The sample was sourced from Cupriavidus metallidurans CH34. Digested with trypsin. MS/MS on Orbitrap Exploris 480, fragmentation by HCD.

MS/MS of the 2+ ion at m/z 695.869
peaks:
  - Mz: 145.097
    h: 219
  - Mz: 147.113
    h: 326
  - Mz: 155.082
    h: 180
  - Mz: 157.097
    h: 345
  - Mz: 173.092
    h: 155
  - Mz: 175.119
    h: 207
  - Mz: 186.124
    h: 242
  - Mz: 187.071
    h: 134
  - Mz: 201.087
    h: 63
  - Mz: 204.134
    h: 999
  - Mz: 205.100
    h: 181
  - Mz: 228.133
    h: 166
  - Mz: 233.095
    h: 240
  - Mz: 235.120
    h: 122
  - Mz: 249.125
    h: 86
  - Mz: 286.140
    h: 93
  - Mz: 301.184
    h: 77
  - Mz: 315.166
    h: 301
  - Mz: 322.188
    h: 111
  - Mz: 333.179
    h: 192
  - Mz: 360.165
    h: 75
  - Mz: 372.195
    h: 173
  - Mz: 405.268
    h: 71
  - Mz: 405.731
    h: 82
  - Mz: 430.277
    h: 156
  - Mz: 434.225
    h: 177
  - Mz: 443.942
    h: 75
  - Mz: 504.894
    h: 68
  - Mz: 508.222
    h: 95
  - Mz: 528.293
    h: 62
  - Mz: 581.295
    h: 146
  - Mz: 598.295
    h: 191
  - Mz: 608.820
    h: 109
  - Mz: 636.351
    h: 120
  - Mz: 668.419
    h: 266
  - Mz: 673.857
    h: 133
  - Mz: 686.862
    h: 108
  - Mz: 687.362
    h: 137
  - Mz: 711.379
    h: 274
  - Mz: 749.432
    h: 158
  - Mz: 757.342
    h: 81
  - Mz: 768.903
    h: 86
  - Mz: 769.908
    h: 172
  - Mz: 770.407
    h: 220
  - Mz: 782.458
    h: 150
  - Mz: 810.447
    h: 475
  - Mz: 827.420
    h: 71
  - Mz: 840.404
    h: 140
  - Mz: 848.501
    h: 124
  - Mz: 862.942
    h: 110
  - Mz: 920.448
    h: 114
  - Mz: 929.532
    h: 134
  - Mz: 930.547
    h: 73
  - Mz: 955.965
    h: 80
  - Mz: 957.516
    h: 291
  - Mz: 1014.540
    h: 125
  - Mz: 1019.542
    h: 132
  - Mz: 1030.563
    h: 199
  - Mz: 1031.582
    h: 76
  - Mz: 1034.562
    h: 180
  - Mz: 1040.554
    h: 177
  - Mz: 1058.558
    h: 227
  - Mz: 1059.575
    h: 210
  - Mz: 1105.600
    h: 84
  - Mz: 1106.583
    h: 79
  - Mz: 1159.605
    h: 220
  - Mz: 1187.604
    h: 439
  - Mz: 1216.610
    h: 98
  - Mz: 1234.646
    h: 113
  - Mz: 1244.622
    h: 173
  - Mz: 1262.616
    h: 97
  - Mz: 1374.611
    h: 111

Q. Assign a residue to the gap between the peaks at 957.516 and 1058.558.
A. That is a gap of 101.042, so it matches threonine (T) (residue mass 101.048).

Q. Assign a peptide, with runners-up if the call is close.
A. TNRPELVFTEGK
Posterior probability: 99%

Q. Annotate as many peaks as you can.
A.
mz,ion
147.11,y1
204.13,y2
333.18,y3
434.23,y4
581.30,y5
1019.54,y9
372.20,b3
598.30,b5
711.38,b6
810.45,b7
405.73,b7^2+
957.52,b8
1058.56,b9
1187.60,b10
1244.62,b11
186.12,y2-H2O
315.17,y3-H2O
1040.55,b9-H2O
782.46,a7
1030.56,a9
1159.61,a10
686.86,p-H2O^2+
687.36,p-NH3^2+
187.07,EG internal
249.13,FT internal

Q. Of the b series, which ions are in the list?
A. b3, b5, b6, b7, b8, b9, b10 and b11.